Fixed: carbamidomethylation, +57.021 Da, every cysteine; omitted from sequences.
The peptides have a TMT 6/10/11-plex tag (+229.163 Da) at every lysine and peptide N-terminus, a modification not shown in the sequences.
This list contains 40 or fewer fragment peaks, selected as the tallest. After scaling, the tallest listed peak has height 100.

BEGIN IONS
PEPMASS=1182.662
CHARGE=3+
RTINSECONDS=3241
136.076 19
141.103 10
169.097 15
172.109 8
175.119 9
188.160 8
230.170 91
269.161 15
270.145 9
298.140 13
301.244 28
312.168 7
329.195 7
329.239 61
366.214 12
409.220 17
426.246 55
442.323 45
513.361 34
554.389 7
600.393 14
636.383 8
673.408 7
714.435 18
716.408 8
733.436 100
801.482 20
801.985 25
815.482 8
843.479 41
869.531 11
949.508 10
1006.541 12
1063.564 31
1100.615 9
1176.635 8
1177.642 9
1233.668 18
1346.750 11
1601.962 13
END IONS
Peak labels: 175.119 [y1], 329.195 [y3], 426.246 [y4], 636.383 [y6], 733.436 [y7], 949.508 [y9], 1601.962 [y13], 801.482 [y13++], 1100.615 [y19++], 329.239 [b1], 442.323 [b2], 513.361 [b3], 600.393 [b4], 714.435 [b5], 843.479 [b6], 1006.541 [b7], 1063.564 [b8], 1233.668 [b10], 1346.750 [b11], 312.168 [y3-NH3], 409.220 [y4-NH3], 716.408 [y7-NH3], 301.244 [a1], 815.482 [a6], 141.103 [PA-CO internal], 169.097 [PA internal], 298.140 [PAE internal], 554.389 [PVK internal], 673.408 [KVSE internal], 869.531 [PVKVSE internal], 136.076 [immonium Y], 230.170 [intact tag], 801.985 [y13++ isotope]
Putative IDs:
  VLASNEYGIGLPAETAEPVKVSEPPLPPGR [confident]
Modifications: only the fixed ones | Elemental formula: C155[13C]8H263N37[15N]2O48 | Theoretical neutral mass: 3544.9547 Da | Matched intensity: 92% | Cleavages seen: 17 of 29 | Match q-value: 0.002 | Order not shown by the fragments: I9-G10, P12-E17, P18-V21, S22-E23, P25-L26, P28-G29

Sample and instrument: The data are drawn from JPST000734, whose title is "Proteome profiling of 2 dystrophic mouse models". Taxon: Mus musculus. The sample: strain: C57BL/6 background; material: tibialis anterior muscle; health: mixed: healthy and Duchenne muscular dystrophy models; time: 16 weeks of age; multiplexed genotypes: wild type, mdx, mdx52 (3 mice each); fraction: IEF fraction 50. Digestion of the proteins employed trypsin. Note that the data were acquired on Q Exactive with HCD fragmentation.